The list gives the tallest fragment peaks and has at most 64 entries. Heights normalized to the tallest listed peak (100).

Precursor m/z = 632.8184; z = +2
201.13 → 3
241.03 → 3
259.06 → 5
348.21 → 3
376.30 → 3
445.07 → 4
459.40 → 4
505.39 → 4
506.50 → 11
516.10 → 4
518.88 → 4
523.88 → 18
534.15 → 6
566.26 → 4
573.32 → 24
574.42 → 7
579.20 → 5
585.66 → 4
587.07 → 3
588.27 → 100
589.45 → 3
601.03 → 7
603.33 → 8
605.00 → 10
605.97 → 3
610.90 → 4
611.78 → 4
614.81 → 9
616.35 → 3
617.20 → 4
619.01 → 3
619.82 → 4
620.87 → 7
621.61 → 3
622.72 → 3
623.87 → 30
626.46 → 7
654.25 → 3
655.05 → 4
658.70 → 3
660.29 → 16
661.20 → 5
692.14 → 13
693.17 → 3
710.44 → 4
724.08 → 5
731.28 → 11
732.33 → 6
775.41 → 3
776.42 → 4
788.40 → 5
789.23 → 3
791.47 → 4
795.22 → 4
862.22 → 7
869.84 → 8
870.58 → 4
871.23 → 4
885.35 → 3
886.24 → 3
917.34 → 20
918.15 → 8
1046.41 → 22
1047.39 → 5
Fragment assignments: 534.15 is y5+, 605.00 is y6+ +A, 692.14 is y7+ +S, 573.32 is b3+ +[+229.1629]-LMV, 660.29 is b4+ +S, 731.28 is b5+ +A, 788.40 is b6+ +G, 917.34 is b7+ +E, 1046.41 is b8+ +E, 516.10 is y5-H2O+, 587.07 is y6-H2O+, 623.87 is precursor-H2O++, 574.42 is b3+ iso1, 605.97 is y6+ iso1, 661.20 is b4+ iso1, 693.17 is y7+ iso1, 732.33 is b5+ iso1, 789.23 is b6+ iso1, 918.15 is b7+ iso1, 1047.39 is b8+ iso1
Candidate peptides:
1) [+229.1629]-LMVSAGEEEA | 99%
PTMs: a TMT 6/10/11-plex tag on the N-terminus
Chemical formula: C50[13C]4H90N11[15N]O20S
Monoisotopic mass: 1263.6220 Da
Bonds covered: 6 of 9
Precursor neutral mass: 1263.622 Da
Stretches of unproven order: L1-V3, E9-A10

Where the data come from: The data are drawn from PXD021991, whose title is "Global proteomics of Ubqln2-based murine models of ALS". The study covers Homo sapiens and Mus musculus. The sample: material: hippocampus; tmt channels: Ubqln2 knockout and wild type littermates mixed; method: TMT10-plex SPS-MS3, Orbitrap Fusion; fraction: 12. The protease here was trypsin. Fragmentation mode: CID. Fragment tolerance: 0.5 m/z.